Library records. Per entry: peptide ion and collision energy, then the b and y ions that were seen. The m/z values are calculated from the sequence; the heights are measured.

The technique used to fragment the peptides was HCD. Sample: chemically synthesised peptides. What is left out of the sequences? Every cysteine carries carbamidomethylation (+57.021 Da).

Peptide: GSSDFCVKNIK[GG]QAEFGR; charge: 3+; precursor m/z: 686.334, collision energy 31
(145.061 : 23) (b(2))
(175.119 : 5) (y(1))
(232.140 : 8) (y(2))
(347.120 : 10) (b(4))
(354.177 : 4) (y(6)^2+)
(379.209 : 24) (y(3))
(475.246 : 19) (y(7)^2+)
(494.188 : 8) (b(5))
(508.251 : 32) (y(4))
(531.788 : 6) (y(8)^2+)
(579.289 : 74) (y(5))
(652.857 : 53) (y(10)^2+)
(675.827 : 5) (b(11)^2+)
(702.391 : 35) (y(11)^2+)
(707.347 : 100) (y(6))
(753.287 : 6) (b(7))
(782.407 : 77) (y(12)^2+)
(855.941 : 52) (y(13)^2+)
(881.382 : 4) (b(8))
(913.454 : 32) (y(14)^2+)
(949.485 : 46) (y(7))
(956.970 : 41) (y(15)^2+)
(995.425 : 11) (b(9))
(1062.569 : 12) (y(8))
(1108.509 : 10) (b(10))
(1176.612 : 18) (y(9))
(1304.707 : 8) (y(10))

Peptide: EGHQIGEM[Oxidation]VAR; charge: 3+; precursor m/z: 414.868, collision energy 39
(175.119 : 88) (y(1))
(187.071 : 19) (b(2))
(246.156 : 96) (y(2))
(246.634 : 4) (y(4)^2+)
(324.130 : 38) (b(3))
(345.224 : 100) (y(3))
(452.189 : 30) (b(4))
(492.260 : 22) (y(4))
(565.273 : 10) (b(5))
(621.302 : 5) (y(5))
(622.294 : 10) (b(6))
(678.324 : 4) (y(6))
(751.337 : 7) (b(7))

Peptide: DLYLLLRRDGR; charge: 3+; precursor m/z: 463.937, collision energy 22
(229.118 : 38) (b(2))
(232.140 : 50) (y(2))
(252.138 : 5) (y(4)^2+)
(347.167 : 8) (y(3))
(386.730 : 5) (y(6)^2+)
(392.182 : 10) (b(3))
(443.272 : 18) (y(7)^2+)
(444.271 : 12) (b(7)^2+)
(499.815 : 43) (y(8)^2+)
(505.266 : 3) (b(4))
(522.322 : 10) (b(8)^2+)
(579.835 : 60) (b(9)^2+)
(581.346 : 100) (y(9)^2+)
(608.346 : 3) (b(10)^2+)

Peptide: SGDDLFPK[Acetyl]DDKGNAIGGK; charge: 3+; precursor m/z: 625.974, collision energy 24
(145.061 : 8) (b(2))
(260.088 : 9) (b(3))
(261.156 : 2) (y(3))
(375.115 : 13) (b(4))
(430.235 : 2) (y(9)^2+)
(487.749 : 2) (y(10)^2+)
(488.199 : 10) (b(5))
(572.801 : 2) (y(11)^2+)
(616.341 : 1) (y(7))
(621.328 : 100) (y(12)^2+)
(635.267 : 7) (b(6))
(694.862 : 93) (y(13)^2+)
(751.404 : 26) (y(14)^2+)
(808.918 : 25) (y(15)^2+)
(866.431 : 28) (y(16)^2+)
(894.942 : 9) (y(17)^2+)
(974.490 : 1) (y(10))
(1241.648 : 3) (y(12))

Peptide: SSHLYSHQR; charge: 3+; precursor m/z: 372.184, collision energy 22
(175.071 : 15) (b(2))
(175.119 : 23) (y(1))
(220.622 : 23) (y(3)^2+)
(303.178 : 31) (y(2))
(312.130 : 15) (b(3))
(345.670 : 23) (y(5)^2+)
(402.212 : 54) (y(6)^2+)
(440.236 : 8) (y(3))
(470.741 : 100) (y(7)^2+)
(514.257 : 23) (y(8)^2+)
(527.268 : 15) (y(4))
(690.332 : 15) (y(5))

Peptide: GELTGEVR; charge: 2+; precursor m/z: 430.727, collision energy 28
(175.119 : 5) (y(1))
(187.071 : 44) (b(2))
(274.187 : 17) (y(2))
(281.153 : 3) (y(5)^2+)
(300.155 : 9) (b(3))
(337.695 : 9) (y(6)^2+)
(401.203 : 7) (b(4))
(403.230 : 4) (y(3))
(460.251 : 56) (y(4))
(561.299 : 100) (y(5))
(674.383 : 59) (y(6))

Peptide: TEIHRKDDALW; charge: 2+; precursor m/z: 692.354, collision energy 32
(205.097 : 32) (y(1))
(231.098 : 51) (b(2))
(318.181 : 15) (y(2))
(440.735 : 8) (b(7)^2+)
(481.241 : 8) (b(4))
(498.249 : 24) (b(8)^2+)
(533.767 : 54) (b(9)^2+)
(577.309 : 22) (y(9)^2+)
(590.309 : 100) (b(10)^2+)
(637.342 : 5) (b(5))
(765.437 : 12) (b(6))
(880.464 : 11) (b(7))
(903.468 : 12) (y(7))
(995.490 : 34) (b(8))
(1040.527 : 18) (y(8))
(1066.528 : 26) (b(9))
(1153.611 : 7) (y(9))
(1179.612 : 19) (b(10))